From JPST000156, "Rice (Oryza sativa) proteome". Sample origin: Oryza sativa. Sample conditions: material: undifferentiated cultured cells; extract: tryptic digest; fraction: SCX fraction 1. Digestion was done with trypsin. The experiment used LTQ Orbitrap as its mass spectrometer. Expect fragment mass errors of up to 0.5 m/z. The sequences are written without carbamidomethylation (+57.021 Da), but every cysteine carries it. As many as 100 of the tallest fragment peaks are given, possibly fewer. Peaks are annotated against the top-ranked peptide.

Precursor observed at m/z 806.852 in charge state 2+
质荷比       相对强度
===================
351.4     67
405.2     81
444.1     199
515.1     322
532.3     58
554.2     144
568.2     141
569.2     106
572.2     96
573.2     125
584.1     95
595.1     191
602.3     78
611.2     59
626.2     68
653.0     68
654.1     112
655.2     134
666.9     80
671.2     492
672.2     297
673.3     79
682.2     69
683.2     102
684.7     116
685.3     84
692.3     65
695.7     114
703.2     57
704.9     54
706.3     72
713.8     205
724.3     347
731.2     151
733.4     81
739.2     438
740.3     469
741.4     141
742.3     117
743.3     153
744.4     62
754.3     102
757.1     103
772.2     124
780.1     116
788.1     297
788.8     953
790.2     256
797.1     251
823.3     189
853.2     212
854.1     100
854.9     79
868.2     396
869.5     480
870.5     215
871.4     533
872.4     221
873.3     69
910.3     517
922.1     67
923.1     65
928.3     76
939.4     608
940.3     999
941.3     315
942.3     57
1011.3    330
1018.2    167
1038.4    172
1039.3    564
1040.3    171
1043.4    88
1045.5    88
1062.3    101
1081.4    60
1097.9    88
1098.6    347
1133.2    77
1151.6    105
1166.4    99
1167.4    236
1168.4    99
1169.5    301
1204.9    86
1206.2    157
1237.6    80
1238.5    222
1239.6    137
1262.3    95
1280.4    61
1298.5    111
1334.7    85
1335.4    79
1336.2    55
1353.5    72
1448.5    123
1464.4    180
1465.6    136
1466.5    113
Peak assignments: y5 = 595.1, y6 +E = 724.3, y7 +V = 823.3, y8 +S = 910.3, y9 +T = 1011.3, y10 +S = 1098.6, y11 +A = 1169.5, y12 +E = 1298.5, y13++ +Q = 713.8, b4 = 444.1, b5 +A = 515.1, b6 +S = 602.3, b7 +T = 703.2, b8 +S = 790.2, b10 +VE = 1018.2, b12 +DE = 1262.3, y6-H2O = 706.3, y10-NH3 = 1081.4, y12-H2O = 1280.4, y13-H2O++ = 704.9, b6-H2O = 584.1, b7-H2O = 685.3, b8-H2O = 772.2, b9-H2O = 871.4, b14-H2O = 1448.5, b9-H2O isotope = 872.4
ID: DAQEASTSVEDEGFK - 99%
Modifications: none | Calculated mass: 1611.6900 Da | Stretches of unproven order: D1-A2, D11-E12, G13-K15